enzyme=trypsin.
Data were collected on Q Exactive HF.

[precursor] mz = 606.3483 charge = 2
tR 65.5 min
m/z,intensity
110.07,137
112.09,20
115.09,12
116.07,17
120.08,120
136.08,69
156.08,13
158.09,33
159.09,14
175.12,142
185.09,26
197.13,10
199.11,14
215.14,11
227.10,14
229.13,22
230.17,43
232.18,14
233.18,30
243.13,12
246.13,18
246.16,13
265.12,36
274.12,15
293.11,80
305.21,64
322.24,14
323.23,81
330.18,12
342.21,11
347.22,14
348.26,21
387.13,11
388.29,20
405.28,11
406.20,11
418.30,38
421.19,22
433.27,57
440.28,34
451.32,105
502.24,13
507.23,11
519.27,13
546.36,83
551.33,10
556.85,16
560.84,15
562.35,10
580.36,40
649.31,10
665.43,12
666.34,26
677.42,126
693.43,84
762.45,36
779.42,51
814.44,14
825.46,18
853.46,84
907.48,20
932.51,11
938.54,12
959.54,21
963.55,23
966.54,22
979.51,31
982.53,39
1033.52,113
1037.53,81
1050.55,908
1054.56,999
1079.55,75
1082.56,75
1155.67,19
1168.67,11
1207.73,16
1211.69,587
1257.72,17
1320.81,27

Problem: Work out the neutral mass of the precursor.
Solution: It comes to 1210.682 Da, via (m/z − 1.00728) × 2.

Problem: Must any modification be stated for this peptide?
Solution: Yes. Reportable: a TMTpro tag on the N-terminus and carbamidomethylation on C4.

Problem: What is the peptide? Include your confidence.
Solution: [TMTpro]-QLFC[Carbamidomethyl]LAR
Confidence in the match: 99%

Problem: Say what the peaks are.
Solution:
112.09  Imm-R-NH3
120.08  Imm-F
158.09  y1-NH3+
175.12  y1+
229.13  y2-NH3+
246.16  y2+
305.21  cleaved tag
342.21  y3-NH3+
405.28  a1+
433.27  b1+
502.24  y4-NH3+
519.27  y4+
546.36  b2+
649.31  y5-NH3+
665.43  a3+
666.34  y5+
693.43  b3+
779.42  y6+
825.46  a4+
853.46  b4+
938.54  a5+
966.54  b5+
1211.69  parent+

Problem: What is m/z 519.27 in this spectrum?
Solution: m/z 519.27 represents y4+, namely the last 4 residues (CLAR), charge 1+.